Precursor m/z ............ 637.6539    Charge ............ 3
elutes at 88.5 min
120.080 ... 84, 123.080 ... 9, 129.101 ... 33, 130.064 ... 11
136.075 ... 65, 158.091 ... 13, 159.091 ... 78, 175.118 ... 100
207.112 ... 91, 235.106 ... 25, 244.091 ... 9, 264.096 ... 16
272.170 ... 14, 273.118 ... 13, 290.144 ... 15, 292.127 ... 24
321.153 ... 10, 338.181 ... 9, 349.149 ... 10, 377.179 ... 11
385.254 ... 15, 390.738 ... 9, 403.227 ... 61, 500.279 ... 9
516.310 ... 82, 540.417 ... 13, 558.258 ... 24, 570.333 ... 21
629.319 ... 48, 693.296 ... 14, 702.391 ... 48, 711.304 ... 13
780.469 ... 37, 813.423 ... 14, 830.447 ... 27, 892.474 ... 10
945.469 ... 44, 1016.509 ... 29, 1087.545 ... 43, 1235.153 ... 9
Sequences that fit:
1. SFGAAGGYIAADQWIIDR	very strong, 99%
Modifications: none | Calculated mass: 1909.9323 Da | Bond coverage: 12 of 17 | Protein's organism: Saccharomyces cerevisiae | Neutral mass: 1909.940 Da | Residues the ladder does not order: S1-F2, A4-Y8
Fragment assignments: {"y1": 175.118, "y2": 290.144, "y3": 403.227, "y4": 516.310, "y5": 702.391, "y6": 830.447, "y7": 945.469, "y8": 1016.509, "y9": 1087.545, "b2": 235.106, "b3": 292.127, "b8": 711.304, "y1-NH3": 158.091, "y2-NH3": 273.118, "y6-NH3": 813.423, "b8-H2O": 693.296, "a2": 207.112, "DQ internal": 244.091, "AGGY internal": 349.149, "imm F": 120.080, "imm Y": 136.075, "imm W": 159.091}

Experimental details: The sample material stems from Saccharomyces cerevisiae. The study compares the two isoforms of the yeast oligosaccharyltransferase complex, containing either Ost3p or Ost6p, purified from engineered strains that express only one isoform. Mass spectrometry of the purified complexes measured glycosylation site occupancy (after EndoH treatment) and site-specific glycan profiles on the complex glycoproteins Stt3p, Wbp1p and Ost1p. Kinetic assays with synthetic peptides and lipid-linked oligosaccharides were done separately by UPLC. Conditions of this sample: strain: BY4742 derivative; material: purified oligosaccharyltransferase complex; genotype: OST3 complex only (ost6 deletion, OST3 overexpression, OST4-1D4 tag); extract: tryptic peptides, EndoH deglycosylated. Digestion enzyme: trypsin. Instrument: Q Exactive (fragmentation by HCD).